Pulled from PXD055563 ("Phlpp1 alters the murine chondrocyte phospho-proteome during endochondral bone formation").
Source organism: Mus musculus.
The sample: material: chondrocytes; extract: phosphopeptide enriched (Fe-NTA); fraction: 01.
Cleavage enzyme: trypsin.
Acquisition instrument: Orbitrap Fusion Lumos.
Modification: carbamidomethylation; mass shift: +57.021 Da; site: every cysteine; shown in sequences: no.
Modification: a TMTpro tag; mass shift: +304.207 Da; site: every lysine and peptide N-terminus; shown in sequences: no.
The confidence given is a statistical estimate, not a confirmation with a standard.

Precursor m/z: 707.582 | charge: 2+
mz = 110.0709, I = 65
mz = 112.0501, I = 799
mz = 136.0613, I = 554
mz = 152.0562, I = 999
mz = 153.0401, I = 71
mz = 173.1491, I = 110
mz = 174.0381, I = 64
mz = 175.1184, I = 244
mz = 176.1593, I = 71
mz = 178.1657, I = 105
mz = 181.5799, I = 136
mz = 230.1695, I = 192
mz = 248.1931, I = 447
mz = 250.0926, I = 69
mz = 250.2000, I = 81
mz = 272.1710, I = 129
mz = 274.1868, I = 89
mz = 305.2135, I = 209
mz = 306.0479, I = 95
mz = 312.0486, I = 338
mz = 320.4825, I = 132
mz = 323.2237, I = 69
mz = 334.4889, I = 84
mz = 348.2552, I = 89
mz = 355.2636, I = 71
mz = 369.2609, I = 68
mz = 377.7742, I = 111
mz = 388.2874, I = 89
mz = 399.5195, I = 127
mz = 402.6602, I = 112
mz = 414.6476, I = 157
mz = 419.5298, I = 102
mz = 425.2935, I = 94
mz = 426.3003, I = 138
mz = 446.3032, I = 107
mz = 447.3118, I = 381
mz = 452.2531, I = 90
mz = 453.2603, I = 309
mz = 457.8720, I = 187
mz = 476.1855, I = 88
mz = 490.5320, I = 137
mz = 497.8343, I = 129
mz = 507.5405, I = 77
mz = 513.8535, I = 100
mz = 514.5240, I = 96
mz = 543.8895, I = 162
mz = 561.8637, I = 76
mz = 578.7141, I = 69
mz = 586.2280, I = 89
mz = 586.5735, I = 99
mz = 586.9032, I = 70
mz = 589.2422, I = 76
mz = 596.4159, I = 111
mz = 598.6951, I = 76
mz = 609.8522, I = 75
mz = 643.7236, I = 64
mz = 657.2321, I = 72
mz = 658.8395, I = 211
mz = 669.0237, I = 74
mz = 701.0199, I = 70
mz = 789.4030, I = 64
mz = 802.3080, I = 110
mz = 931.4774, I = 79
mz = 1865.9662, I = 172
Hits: unidentified
Precursor neutral mass: 1413.149 Da